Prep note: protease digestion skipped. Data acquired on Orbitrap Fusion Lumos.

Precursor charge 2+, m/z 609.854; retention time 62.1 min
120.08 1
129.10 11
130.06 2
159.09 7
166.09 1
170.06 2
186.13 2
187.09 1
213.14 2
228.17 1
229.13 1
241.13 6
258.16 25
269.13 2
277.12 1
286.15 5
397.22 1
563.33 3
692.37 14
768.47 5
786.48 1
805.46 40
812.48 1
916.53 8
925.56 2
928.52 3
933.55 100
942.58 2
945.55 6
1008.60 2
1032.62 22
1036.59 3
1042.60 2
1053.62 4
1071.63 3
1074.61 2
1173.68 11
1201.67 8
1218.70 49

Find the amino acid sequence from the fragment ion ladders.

Precursor at m/z 609.854 and 2+, hence neutral mass 1217.693 Da.

y ladder, starting at 19.018 for water plus a proton, read from the C-terminus:
y1 166.09: +147.07 = F
y 563.33: +397.24 = a stretch of undetermined residues
y 692.37: +129.04 = E
y 805.46: +113.09 = L/I
y 933.55: +128.09 = K
y 1032.62: +99.07 = V
Remaining mass between the last y ion and MH+: 186.08 = W

b ladder (N-terminus first), start = proton (1.007):
b2 286.15: +285.14 = possibly E + R, or V + W (order not shown)
b 812.48: +526.33 = a stretch of undetermined residues
b 925.56: +113.08 = L/I
b 1053.62: +128.06 = Q
Remaining mass between the last b ion and MH+ - H2O: 147.07 = F

b 812.48 plus y 563.33 differs from the neutral mass plus two protons by 156.10 = R

The peptide matched here is WVKLERIQF; its mass is calculated as 1217.692 Da. The ladders do not distinguish L from I.

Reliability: 99%
Assigned peaks:
120.08: imm(F)
159.09: imm(W)
166.09: y1
228.17: int VK
258.16: a2
277.12: y2-NH3
286.15: b2
397.22: b3-NH3
563.33: y4
692.37: y5
805.46: y6
812.48: b6
916.53: y7-NH3
925.56: b7
933.55: y7
1032.62: y8
1036.59: b8-NH3
1053.62: b8
1218.70: p